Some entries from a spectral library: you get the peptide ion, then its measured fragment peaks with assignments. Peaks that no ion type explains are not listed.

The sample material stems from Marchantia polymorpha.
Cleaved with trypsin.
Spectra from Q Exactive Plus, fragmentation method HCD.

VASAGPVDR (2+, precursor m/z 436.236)
[
131.082 12 [int AS-CO]
143.118 56 [a(2)]
155.081 2 [int GP]
159.076 12 [int AS]
171.113 43 [b(2)]
175.119 20 [y(1)]
198.088 4 [int SAG-H2O]
216.097 2 [int SAG]
240.134 8 [b(3)-H2O]
243.637 15 [y(4)++]
258.145 8 [b(3)]
272.147 9 [y(5)++]
287.134 2 [int ASAG]
290.145 3 [y(2)]
307.667 2 [y(6)++]
311.171 3 [b(4)-H2O]
329.181 1 [b(4)]
342.176 6 [y(7)-H2O++]
351.181 2 [y(7)++]
369.177 2 [int GPVD]
377.695 9 [y(8)-H2O++]
389.214 3 [y(3)]
427.228 3 [prec-H2O++]
469.241 3 [y(4)-NH3]
486.266 22 [y(4)]
526.260 3 [y(5)-NH3]
543.288 51 [y(5)]
614.325 25 [y(6)]
683.342 3 [y(7)-H2O]
701.357 100 [y(7)]
754.382 6 [y(8)-H2O]
772.393 35 [y(8)]
]
Match confidence: very high